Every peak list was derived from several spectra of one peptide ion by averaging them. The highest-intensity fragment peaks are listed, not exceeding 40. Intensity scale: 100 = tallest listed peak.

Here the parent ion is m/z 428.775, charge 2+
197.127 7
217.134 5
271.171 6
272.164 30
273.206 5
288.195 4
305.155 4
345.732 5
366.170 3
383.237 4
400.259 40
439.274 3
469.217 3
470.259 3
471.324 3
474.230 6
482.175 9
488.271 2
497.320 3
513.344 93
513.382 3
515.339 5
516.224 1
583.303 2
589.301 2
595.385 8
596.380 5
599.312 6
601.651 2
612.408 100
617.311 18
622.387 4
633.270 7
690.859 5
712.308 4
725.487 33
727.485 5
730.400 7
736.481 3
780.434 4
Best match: MLVLKPR (0.99)
Molecular formula: C39H73N11O8S
Calculated mass: 855.5364 Da
Intensity explained: 70%
Bond coverage: 5 of 6
Peak annotations:
ion	m/z
y5	612.408
y4	513.344
y3	400.259
y6	725.487
y2	272.164
y5-NH3	595.385
a2	217.134
y5-NH3 isotope	596.380
y3-NH3	383.237
b4-H2O	439.274

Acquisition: Source organism: Zea mays. The method of fragmentation was CID.